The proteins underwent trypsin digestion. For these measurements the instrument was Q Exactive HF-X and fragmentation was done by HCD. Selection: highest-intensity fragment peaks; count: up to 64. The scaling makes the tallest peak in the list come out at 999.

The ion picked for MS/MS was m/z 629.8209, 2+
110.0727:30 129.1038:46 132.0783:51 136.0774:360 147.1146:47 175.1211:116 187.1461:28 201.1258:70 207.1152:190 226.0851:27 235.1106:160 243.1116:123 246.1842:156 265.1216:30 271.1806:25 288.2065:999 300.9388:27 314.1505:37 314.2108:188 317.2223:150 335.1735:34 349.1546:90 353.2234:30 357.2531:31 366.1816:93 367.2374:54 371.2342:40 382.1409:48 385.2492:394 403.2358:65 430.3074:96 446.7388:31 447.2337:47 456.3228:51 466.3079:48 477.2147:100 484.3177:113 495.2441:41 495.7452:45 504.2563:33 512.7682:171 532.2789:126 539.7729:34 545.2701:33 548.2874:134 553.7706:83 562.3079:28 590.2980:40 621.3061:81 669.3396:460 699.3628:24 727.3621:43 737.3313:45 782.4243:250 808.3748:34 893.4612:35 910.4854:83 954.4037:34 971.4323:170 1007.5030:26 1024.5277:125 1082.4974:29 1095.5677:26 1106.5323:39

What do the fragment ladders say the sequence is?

The precursor appears at m/z 629.8209 with charge 2+; its neutral mass is 1257.627 Da.

Reading from the C-terminal end, the y series starts at water plus a proton (19.018):
y1 175.1211: +156.1033 = R
y2 288.2065: +113.0854 = L/I
y3 403.2358: +115.0293 = D
y4 532.2789: +129.0431 = E
y5 669.3396: +137.0607 = H
y6 782.4243: +113.0847 = L/I
y7 910.4854: +128.0611 = Q
y8 1024.5277: +114.0423 = N
y9 1095.5677: +71.0400 = A
Taking the last y ion from MH+ leaves 163.07 = Y

b ions in order from the N-terminus, measured from a proton (1.007):
b2 235.1106: +234.1033 = a gap, perhaps A + Y, or F + S, or H + P
b3 349.1546: +114.0440 = N
b4 477.2147: +128.0601 = Q
b5 590.2980: +113.0833 = L/I
b6 727.3621: +137.0641 = H
b8 971.4323: +244.0702 = a gap, perhaps D + E, or M(+15.99) + P
Beyond the last b ion, up to the whole peptide (MH+, less water): 269.19 = a gap, perhaps L/I + R

The matching sequence is YANQLHEDLR, which has a calculated mass of 1257.610 Da. The masses do not tell L from I, so that choice is not read from the ladders.

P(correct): 0.99
Identified fragments:
m/z 175.12: y1
m/z 288.21: y2
m/z 403.24: y3
m/z 532.28: y4
m/z 669.34: y5
m/z 335.17: y5++
m/z 782.42: y6
m/z 910.49: y7
m/z 1024.53: y8
m/z 512.77: y8++
m/z 1095.57: y9
m/z 548.29: y9++
m/z 235.11: b2
m/z 349.15: b3
m/z 477.21: b4
m/z 590.30: b5
m/z 727.36: b6
m/z 971.43: b8
m/z 271.18: y2-NH3
m/z 893.46: y7-NH3
m/z 446.74: y7-H2O++
m/z 447.23: y7-NH3++
m/z 1007.50: y8-NH3
m/z 504.26: y8-NH3++
m/z 539.77: y9-NH3++
m/z 954.40: b8-NH3
m/z 207.12: a2
m/z 562.31: a5
m/z 699.36: a6
m/z 621.31: precursor-NH3++
m/z 243.11: int(NQ)
m/z 314.15: int(ANQ)
m/z 382.14: int(HED)
m/z 110.07: H immonium
m/z 136.08: Y immonium